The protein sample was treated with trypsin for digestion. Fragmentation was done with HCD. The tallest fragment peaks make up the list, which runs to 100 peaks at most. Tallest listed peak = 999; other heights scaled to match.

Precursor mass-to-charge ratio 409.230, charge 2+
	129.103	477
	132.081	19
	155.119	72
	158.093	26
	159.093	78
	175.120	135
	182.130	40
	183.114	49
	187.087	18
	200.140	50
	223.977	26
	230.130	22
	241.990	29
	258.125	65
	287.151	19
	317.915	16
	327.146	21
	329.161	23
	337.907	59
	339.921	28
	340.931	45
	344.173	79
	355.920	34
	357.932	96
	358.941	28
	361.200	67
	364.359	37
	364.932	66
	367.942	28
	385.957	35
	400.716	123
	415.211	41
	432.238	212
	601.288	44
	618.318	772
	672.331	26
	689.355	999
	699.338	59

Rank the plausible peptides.
KAWAWR
Match probability: 0.99

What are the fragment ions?
175.120,y1
361.200,y2
432.238,y3
618.318,y4
689.355,y5
200.140,b2
158.093,y1-NH3
344.173,y2-NH3
415.211,y3-NH3
601.288,y4-NH3
672.331,y5-NH3
182.130,b2-H2O
183.114,b2-NH3
400.716,precursor-NH3²⁺
230.130,internal AW-CO
258.125,internal AW
329.161,internal AWA
159.093,immonium W

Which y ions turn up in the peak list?
y1, y2, y3, y4 and y5.

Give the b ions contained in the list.
b2.

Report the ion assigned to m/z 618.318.
At m/z 618.318 the ion is y4, which denotes the last 4 residues (WAWR), charge 1+.